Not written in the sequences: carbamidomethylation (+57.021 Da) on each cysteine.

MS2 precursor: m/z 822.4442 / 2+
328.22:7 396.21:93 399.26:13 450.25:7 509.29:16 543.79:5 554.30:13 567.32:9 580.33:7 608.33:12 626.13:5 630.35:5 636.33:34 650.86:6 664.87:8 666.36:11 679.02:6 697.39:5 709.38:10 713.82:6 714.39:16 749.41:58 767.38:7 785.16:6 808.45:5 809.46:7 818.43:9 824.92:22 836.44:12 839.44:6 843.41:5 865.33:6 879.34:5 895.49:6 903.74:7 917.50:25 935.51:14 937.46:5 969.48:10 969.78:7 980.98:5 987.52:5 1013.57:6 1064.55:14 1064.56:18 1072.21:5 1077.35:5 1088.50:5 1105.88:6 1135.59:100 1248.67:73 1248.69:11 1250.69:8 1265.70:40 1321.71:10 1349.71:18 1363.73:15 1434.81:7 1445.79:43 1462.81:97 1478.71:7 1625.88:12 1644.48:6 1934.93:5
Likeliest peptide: AHQLWLSVEALK[+86.0368]Y
ID confidence: probable
Molecular formula: C78H118N18O21; Monoisotopic mass: 1642.8719 Da; Mass error: +1.2 ppm; Explained intensity: 63%; Protein match: MICOS complex subunit Mic60 (Immt, Q8CAQ8); Location: 565-577; Precursor neutral mass: 1642.874 Da; Cleavage: one end was not made by the enzyme
Peak identities: b10 at 1135.59, b12 at 1462.81, y2 at 396.21, b11 at 1248.67, b6 at 749.41, b12-NH3 at 1445.79, b5 at 636.33, b8-H2O at 917.50, y3 at 509.29, b9 at 1064.55, b8 at 935.51, ALK[+86.0368] internal at 399.26, b7 at 836.44, a5 at 608.33, y5 at 709.38, b7-H2O at 818.43, y4 at 580.33, b4 at 450.25, a12 at 1434.81, y7 at 895.49, y6 at 808.45

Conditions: The sample analysed here came from Mus musculus. The sample: material: kidney. Digestion protease: trypsin. Note that the instrument was timsTOF Pro. Fragment peaks have been charge-reduced to 1+ wherever their charge could be determined.